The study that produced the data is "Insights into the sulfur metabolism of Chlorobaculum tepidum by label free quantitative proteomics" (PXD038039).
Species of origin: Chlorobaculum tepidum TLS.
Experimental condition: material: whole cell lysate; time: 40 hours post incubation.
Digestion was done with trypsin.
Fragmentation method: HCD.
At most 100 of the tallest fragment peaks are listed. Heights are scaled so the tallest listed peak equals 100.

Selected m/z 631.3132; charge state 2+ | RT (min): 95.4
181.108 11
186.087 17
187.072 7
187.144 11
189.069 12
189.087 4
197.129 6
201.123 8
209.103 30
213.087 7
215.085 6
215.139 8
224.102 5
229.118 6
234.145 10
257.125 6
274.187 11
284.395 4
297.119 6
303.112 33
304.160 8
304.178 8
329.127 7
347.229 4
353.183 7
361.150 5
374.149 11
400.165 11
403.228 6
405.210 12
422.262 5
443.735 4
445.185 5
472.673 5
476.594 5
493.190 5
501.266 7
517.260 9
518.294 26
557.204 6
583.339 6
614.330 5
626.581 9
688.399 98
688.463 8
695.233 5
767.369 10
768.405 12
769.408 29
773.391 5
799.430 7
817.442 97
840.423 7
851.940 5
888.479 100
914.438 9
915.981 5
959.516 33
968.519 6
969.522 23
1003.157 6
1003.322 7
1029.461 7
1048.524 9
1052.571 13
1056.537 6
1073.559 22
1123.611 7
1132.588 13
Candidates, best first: {"GMNAAEGILTER": "confident"}
Mods: none
Chemical formula: C51H88N16O19S
Precursor error: -1.1 ppm
Intensity explained: 58%
Bonds covered: 8 of 11
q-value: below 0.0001
Protein match: Pyruvate, phosphate dikinase (ppd, Q8KBV0)
Precursor neutral mass: 1260.612 Da
Peaks accounted for: y2 +ER 304.160, y3 +T 405.210, y4 +L 518.294, y6 +GI 688.399, y7 +E 817.442, y8 +A 888.479, y9 +A 959.516, y10 +N 1073.559, b2 +GM 189.069, b3 +N 303.112, b4 +A 374.149, b5 +A 445.185, y4-NH3 501.266, y7-H2O 799.430, y10-NH3 1056.537, b6-NH3 557.204, int NA 186.087, int EG 187.072, int LT-CO 187.144, int LT-H2O 197.129, int LT 215.139, int NAA 257.125